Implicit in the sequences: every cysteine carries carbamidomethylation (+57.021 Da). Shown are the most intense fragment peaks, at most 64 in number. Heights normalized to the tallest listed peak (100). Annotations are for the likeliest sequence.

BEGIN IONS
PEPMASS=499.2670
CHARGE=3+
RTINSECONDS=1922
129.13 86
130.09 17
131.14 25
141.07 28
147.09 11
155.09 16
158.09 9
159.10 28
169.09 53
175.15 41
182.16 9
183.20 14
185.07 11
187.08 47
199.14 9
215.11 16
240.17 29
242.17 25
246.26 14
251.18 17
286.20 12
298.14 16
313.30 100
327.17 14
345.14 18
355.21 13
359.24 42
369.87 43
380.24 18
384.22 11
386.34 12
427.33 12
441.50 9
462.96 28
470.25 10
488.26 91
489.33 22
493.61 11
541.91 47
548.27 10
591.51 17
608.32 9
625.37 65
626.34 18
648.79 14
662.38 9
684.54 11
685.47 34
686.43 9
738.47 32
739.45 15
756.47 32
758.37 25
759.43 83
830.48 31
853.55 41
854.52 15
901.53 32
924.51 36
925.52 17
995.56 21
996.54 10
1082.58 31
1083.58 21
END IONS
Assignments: 158.09 y1-NH3 or b3++ | 175.15 y1 | 182.16 b2-H2O | 246.26 y2 | 251.18 b5++ | 298.14 b3-NH3 | 313.30 y5++ or b7-H2O++ | 359.24 y3 | 369.87 y6++ | 427.33 y7++ or b9-H2O++ | 441.50 b13+++ | 462.96 y8++ | 470.25 y4-H2O | 488.26 y4 | 489.33 y4 M+1 | 493.61 p-H2O+++ | 541.91 y10++ | 591.51 y11++ | 608.32 y5-NH3 | 625.37 y5 | 626.34 y5 M+1 | 648.79 y12++ | 684.54 y13++ | 738.47 y6 | 739.45 y6 M+1 | 758.37 b8 | 853.55 y7 | 854.52 y7 M+1 | 924.51 y8 | 925.52 y8 M+1 | 995.56 y9 | 996.54 y9 M+1 | 1082.58 y10 | 1083.58 y10 M+1
Call: KADVSAADLHELAR
Estimated confidence: 0.99
Runners-up: -
Modifications: none
Share of listed intensity explained: 55%
Bonds covered: 13 of 13
Measured neutral mass: 1494.779 Da
Order not shown by the fragments: none

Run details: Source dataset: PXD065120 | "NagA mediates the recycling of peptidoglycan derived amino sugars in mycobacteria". The sample was taken from Mycolicibacterium smegmatis. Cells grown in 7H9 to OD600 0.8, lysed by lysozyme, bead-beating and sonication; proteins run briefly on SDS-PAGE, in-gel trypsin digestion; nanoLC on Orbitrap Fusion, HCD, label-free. Sample conditions: material: whole cells; medium: Middlebrook 7H9; time: mid-exponential phase (OD600 0.8); genotype: nagA deletion mutant. For digestion, trypsin was used. The instrument was Orbitrap Fusion. Low-resolution MS/MS; allow 0.5 m/z on fragment masses.